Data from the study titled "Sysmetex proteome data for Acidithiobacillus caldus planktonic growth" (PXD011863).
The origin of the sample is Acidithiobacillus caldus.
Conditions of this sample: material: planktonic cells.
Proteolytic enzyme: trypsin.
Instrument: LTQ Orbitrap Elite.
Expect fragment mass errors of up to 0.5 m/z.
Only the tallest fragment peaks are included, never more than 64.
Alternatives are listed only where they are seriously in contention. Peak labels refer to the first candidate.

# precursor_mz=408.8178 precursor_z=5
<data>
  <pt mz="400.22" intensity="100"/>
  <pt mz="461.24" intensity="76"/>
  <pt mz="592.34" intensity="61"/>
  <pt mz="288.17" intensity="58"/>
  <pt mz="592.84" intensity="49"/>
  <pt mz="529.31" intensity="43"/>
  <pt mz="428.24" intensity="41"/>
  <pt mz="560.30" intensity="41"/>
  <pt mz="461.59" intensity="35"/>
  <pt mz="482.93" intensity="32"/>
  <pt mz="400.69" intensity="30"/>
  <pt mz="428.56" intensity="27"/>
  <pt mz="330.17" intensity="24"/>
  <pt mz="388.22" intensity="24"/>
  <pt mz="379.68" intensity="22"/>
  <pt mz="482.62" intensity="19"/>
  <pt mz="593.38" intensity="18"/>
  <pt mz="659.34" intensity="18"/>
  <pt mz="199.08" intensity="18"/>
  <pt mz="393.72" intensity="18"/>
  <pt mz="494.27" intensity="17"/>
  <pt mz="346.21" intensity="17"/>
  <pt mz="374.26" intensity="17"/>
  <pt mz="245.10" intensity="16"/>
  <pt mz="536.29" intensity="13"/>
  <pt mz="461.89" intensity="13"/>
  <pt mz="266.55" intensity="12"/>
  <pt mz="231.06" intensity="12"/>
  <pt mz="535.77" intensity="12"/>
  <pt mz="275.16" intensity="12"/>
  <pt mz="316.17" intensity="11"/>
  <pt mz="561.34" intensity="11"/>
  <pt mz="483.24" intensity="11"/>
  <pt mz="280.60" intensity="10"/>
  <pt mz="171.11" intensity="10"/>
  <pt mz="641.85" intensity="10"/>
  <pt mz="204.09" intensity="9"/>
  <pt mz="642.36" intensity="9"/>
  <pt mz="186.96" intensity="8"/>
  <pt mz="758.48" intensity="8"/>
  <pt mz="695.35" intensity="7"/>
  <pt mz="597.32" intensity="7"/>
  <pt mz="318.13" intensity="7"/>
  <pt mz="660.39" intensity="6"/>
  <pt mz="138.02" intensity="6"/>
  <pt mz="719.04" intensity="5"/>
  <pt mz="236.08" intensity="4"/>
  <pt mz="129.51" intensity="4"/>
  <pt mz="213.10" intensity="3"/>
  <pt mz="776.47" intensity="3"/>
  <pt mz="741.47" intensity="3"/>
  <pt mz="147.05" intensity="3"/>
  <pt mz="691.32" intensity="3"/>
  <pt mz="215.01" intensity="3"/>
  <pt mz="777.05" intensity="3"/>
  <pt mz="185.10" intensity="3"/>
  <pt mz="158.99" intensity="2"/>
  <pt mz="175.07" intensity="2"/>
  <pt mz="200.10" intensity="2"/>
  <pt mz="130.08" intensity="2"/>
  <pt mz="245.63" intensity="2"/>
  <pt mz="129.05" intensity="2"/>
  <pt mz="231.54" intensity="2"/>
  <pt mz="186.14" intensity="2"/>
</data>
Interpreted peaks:
| m/z | ion |
|---|---|
| 147.05 | y1 |
| 231.06 | b4^2 |
| 275.16 | b2 or y2 |
| 280.60 | b5^2 |
| 318.13 | a3 |
| 330.17 | b6^2 |
| 346.21 | b3 |
| 379.68 | b7^2 |
| 428.24 | y12^3 |
| 461.24 | b4 |
| 461.59 | y13^3 |
| 483.24 | y9-H2O^2 |
| 529.31 | b10^2 |
| 535.77 | y10^2 |
| 560.30 | b5 |
| 561.34 | b5 13C |
| 592.34 | y11^2 |
| 641.85 | y12^2 |
| 659.34 | b6 |
| 660.39 | b6 13C |
| 691.32 | y13^2 |
| 719.04 | b14^2 |
| 758.48 | b7 |
| 776.47 | b15^2 |
Call: HHADVVVVLSHNGADVDKK
Confidence: confident
Calculated monoisotopic mass: 2039.0548 Da; Matched intensity: 45%; Cleavages seen: 11 of 18; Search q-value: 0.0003; Measured neutral mass: 2039.053 Da; Residues the ladder does not order: H1-A3, H11-A14, V16-K18